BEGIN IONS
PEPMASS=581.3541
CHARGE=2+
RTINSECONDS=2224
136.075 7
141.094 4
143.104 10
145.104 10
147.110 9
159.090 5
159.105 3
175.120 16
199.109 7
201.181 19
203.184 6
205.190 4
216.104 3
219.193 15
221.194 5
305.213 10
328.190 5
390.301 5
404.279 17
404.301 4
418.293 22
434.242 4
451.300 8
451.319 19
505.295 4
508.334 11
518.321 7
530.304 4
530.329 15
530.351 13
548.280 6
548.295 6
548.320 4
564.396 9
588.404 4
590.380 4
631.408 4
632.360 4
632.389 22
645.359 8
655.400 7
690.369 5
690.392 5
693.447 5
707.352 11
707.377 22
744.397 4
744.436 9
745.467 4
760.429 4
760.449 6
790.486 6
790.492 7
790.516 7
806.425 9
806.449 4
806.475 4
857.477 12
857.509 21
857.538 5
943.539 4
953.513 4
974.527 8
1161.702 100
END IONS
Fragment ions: 175.120 -> y1 | 530.329 -> y4 | 645.359 -> y5 | 744.436 -> y6 | 418.293 -> b1 | 632.389 -> b3 | 745.467 -> b4 | 390.301 -> a1 | 305.213 -> tag ion
Candidate: [+304.2054]-LVDLLER
How sure: 60%
Other candidates: [+304.2054]-LVDIIER (35%)

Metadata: Taxonomy: Arachis hypogaea. Experimental condition: run type: fraction series; material: shell; extract: high-pH reversed-phase peptide fraction; itraq channels: mixed treatment conditions. For digestion, trypsin was used. MS/MS acquired on TripleTOF 5600.